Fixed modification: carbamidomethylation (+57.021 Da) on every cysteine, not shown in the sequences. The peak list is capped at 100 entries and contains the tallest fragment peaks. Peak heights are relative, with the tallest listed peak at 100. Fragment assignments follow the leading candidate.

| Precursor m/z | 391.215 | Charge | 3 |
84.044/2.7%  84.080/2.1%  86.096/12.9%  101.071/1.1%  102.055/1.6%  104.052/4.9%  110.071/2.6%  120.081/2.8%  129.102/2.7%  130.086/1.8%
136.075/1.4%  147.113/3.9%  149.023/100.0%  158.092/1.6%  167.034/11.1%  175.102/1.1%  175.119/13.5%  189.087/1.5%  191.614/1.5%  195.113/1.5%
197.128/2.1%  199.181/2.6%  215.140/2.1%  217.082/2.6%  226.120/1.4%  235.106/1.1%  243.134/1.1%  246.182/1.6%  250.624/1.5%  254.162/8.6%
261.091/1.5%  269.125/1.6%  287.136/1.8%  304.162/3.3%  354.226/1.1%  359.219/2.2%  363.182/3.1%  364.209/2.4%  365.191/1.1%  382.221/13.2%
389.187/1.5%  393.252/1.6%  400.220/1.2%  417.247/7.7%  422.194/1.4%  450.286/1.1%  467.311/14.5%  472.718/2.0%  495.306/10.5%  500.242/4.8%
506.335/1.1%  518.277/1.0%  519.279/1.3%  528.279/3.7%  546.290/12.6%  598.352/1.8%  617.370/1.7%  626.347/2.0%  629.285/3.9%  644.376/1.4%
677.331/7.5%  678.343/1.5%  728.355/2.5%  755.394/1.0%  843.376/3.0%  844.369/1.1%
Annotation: Imm-E-H2O (84.04), Imm-L/I (86.10), Imm-Q (101.07), Imm-E (102.06), Imm-M (104.05), y1-NH3 (158.09), y1 (175.12), b3++ (191.61), b2 (254.16), y2-NH3 (287.14), y2 (304.16), a3 (354.23), b3-H2O (364.21), b3-NH3 (365.19), b3 (382.22), y3-NH3 (400.22), y3 (417.25), a4 (467.31), b4 (495.31), y4-H2O (528.28), y4 (546.29), a5 (598.35), b5 (626.35), y5 (677.33), b6 (755.39)
Interpretation: RPQIMELER
Confidence: 99%
Mods: none | Chemical formula: C49H86N16O15S | Source protein: RNA helicase (DDX17, S8EZK1) | Species: Toxoplasma gondii | Precursor neutral mass: 1170.623 Da | Order taken from the database: R1-P2
Probably mixed in: ILTDVEHGMR, 3+, precursor 390.87. Ions: y3 (363.18), y4 (500.24), y5 (629.29), y6 (728.36), y7 (843.38)

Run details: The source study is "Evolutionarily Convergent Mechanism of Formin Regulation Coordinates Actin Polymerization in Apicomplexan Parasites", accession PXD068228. Source species: Toxoplasma gondii ME49. Conditions of this sample: strain: ME49; extract: in-gel tryptic digest. The protein sample was treated with trypsin for digestion. Data acquired on Orbitrap Eclipse.